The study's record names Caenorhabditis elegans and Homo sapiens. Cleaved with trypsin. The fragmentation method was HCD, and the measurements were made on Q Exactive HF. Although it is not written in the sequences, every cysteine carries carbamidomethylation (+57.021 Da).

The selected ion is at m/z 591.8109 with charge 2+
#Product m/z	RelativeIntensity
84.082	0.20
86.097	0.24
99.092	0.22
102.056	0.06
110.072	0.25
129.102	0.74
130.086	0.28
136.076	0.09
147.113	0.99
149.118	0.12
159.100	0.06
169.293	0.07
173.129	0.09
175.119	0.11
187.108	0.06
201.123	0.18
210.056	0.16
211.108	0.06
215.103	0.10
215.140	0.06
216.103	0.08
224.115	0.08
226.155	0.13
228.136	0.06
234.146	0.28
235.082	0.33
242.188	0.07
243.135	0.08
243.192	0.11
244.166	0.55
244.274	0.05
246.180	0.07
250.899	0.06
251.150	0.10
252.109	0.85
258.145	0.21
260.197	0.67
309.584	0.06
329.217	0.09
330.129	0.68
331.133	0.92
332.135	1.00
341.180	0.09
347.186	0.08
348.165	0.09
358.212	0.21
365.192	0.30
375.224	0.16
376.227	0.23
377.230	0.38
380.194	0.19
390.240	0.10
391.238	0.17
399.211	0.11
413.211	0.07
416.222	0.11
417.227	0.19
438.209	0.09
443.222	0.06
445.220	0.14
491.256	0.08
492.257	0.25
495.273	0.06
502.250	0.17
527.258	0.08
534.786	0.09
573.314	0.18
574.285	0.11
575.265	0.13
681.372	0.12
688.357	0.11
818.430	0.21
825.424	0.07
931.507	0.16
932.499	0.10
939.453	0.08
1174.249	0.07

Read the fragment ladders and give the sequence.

At charge 2+, a precursor m/z of 591.8109 gives a neutral mass of 1181.607 Da.

For the y series, read from the C-terminus and start from water plus a proton (19.018):
y1 147.113: +128.095 = K
y2 244.166: +97.053 = P
y3 358.212: +114.046 = N
y4 495.273: +137.061 = H
y 681.372: +186.099 = tentatively W, or S + V, order unknown
y 818.430: +137.058 = H
y 931.507: +113.077 = L/I
Last y ion to whole peptide (MH+): 251.11 = tentatively H + N, order unknown

The b ladder begins at 1.007 (a proton) and is read from the N-terminus:
b2 252.109: +251.102 = tentatively H + N, order unknown
b3 365.192: +113.083 = L/I
b4 502.250: +137.058 = H
b6 688.357: +186.107 = tentatively S + V, order unknown
b7 825.424: +137.067 = H
b8 939.453: +114.029 = N
From: last b ion; to: whole peptide (MH+ - H2O); difference: 225.15 = tentatively K + P, order unknown

So far the sequence reads (251.102 Da)LH(186.107 Da)HNPK, with masses in place of the unread parts. Read L as L or I.

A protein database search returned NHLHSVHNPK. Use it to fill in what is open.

- NH: calculated 251.102, observed 251.102
- SV: calculated 186.100, observed 186.107
Its calculated mass is 1181.605 Da, and the precursor gives 1181.607.

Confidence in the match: very high, 99%
Matched peaks: [(147.113, "y1 +K"), (244.166, "y2 +P"), (358.212, "y3 +N"), (495.273, "y4 +H"), (681.372, "y6 +SV"), (818.430, "y7 +H"), (931.507, "y8 +L"), (534.786, "y9(2+) +H"), (252.109, "b2 +NH"), (365.192, "b3 +L"), (502.250, "b4 +H"), (688.357, "b6 +SV"), (825.424, "b7 +H"), (413.211, "b7(2+)"), (939.453, "b8 +N"), (129.102, "y1-18"), (130.086, "y1-17"), (226.155, "y2-18"), (341.180, "y3-17"), (235.082, "b2-17"), (347.186, "b3-18"), (348.165, "b3-17"), (224.115, "a2"), (438.209, "internal SVHN"), (84.082, "immonium K-17"), (86.097, "immonium L/I"), (110.072, "immonium H")]